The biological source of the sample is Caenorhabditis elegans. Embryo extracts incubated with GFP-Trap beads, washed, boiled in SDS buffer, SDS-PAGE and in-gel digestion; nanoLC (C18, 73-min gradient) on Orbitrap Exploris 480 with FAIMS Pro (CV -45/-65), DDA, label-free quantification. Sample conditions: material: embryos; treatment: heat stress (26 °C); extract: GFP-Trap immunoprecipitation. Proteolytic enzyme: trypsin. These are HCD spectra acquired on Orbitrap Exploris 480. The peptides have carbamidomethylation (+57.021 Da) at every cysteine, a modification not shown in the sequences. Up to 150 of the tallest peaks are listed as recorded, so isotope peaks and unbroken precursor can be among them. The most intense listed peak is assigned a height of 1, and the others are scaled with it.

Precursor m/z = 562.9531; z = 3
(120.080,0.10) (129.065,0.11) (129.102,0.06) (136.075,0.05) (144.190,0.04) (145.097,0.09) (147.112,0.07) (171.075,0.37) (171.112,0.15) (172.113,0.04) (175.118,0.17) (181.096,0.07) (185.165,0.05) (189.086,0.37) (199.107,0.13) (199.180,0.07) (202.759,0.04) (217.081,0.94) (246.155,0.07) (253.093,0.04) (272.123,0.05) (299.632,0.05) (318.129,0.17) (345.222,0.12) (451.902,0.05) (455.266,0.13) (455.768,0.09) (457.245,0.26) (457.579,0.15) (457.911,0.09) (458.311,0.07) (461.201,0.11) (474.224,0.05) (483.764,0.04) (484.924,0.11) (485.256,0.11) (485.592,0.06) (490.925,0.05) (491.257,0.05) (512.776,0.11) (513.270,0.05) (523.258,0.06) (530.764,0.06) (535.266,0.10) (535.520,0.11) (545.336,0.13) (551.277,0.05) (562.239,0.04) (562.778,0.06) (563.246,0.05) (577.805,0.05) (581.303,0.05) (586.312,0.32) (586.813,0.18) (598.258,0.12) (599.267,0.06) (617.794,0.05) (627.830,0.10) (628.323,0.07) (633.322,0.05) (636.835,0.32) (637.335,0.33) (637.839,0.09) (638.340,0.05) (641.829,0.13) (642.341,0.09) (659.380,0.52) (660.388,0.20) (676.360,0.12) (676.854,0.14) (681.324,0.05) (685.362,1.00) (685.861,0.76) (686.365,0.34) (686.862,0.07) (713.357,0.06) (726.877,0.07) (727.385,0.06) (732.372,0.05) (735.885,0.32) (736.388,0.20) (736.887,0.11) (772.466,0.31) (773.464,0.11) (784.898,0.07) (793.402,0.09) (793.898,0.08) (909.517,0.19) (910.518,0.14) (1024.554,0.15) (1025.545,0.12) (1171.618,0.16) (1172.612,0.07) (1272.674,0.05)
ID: TDTPTFDHINSLVAR
Confidence: 0.99
Competing matches: none in contention
Modifications: none
Chemical formula: C73H115N21O25
Mass error: +0.1 ppm
Bond coverage: 14 of 14
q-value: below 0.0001
Protein's organism: Caenorhabditis elegans
Residues whose order the peaks leave open: none
Interpreted peaks: 120.080 -> immonium F; 171.112 -> VA internal; 175.118 -> y1; 181.096 -> TP-H2O internal; 189.086 -> a2; 199.107 -> TP internal; 217.081 -> b2; 246.155 -> y2; 253.093 -> DH internal; 318.129 -> b3; 345.222 -> y3; 455.266 -> y8++; 455.768 -> y8++ isotope; 457.245 -> y12+++; 457.579 -> y12+++ isotope; 457.911 -> y12+++ 2nd isotope; 458.311 -> y4; 461.201 -> PTFD internal; 490.925 -> y13+++; 491.257 -> y13+++ isotope; 512.776 -> y9++; 545.336 -> y5; 577.805 -> y10-NH3++; 586.312 -> y10++; 586.813 -> y10++ isotope; 598.258 -> PTFDH internal; 627.830 -> y11-H2O++; 628.323 -> y11-NH3++; 636.835 -> y11++; 637.335 -> y11++ isotope; 637.839 -> y11++ 2nd isotope; 638.340 -> y11++ 3rd isotope; 659.380 -> y6; 660.388 -> y6 isotope; 676.360 -> y12-H2O++; 676.854 -> y12-NH3++; 685.362 -> y12++; 685.861 -> y12++ isotope; 686.365 -> y12++ 2nd isotope; 686.862 -> y12++ 3rd isotope; 726.877 -> y13-H2O++; 727.385 -> y13-H2O++ isotope; 735.885 -> y13++; 736.388 -> y13++ isotope; 736.887 -> y13++ 2nd isotope; 772.466 -> y7; 773.464 -> y7 isotope; 793.402 -> y14++; 793.898 -> y14++ isotope; 909.517 -> y8; 910.518 -> y8 isotope; 1024.554 -> y9; 1171.618 -> y10; 1172.612 -> y10 isotope; 1272.674 -> y11